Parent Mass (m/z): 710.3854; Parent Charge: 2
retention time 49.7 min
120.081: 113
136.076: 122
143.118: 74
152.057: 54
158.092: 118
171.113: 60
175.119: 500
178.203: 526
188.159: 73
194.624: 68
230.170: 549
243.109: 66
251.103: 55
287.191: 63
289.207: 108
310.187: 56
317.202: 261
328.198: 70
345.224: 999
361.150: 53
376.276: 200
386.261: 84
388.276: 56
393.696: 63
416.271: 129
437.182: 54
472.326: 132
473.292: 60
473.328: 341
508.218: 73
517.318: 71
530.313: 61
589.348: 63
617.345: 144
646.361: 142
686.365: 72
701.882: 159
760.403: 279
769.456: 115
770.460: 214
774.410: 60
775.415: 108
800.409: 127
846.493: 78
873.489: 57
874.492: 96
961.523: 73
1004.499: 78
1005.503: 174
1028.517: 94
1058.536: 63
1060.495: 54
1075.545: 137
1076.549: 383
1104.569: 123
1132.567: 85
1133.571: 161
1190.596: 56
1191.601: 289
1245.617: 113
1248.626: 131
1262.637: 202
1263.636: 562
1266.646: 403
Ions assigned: {"y1": 175.119, "y3": 345.224, "y7": 774.410, "y9": 1004.499, "b1": 317.202, "b2": 416.271, "b3": 517.318, "b4": 646.361, "b5": 760.403, "b6": 873.489, "b8": 1075.545, "b9": 1132.567, "y1-NH3": 158.092, "y3-NH3": 328.198, "a1": 289.207, "a2": 388.276, "a9": 1104.569, "intact tag": 230.170}
Proposed sequence: (+229.16)-SVTENLSDGLR
Match confidence: very strong, 99%
Alternatives: n/a
Modified residues: a TMT 6/10/11-plex tag on the N-terminus
Cleavages seen: 9 of 10
Species: Mus musculus
Precursor neutral mass: 1418.756 Da

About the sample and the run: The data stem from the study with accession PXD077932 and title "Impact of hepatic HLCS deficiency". Taxonomy: Mus musculus. Conditions of this sample: run type: fraction series; material: liver; genotype: Hlcs floxed; time: 24 h fasted; tmt mix: eGFP-injected control and iCre-injected Hlcs liver knockout; fraction: 18. Proteolysis: trypsin. Peptides were fragmented with HCD and the spectra were recorded on Orbitrap Fusion Lumos.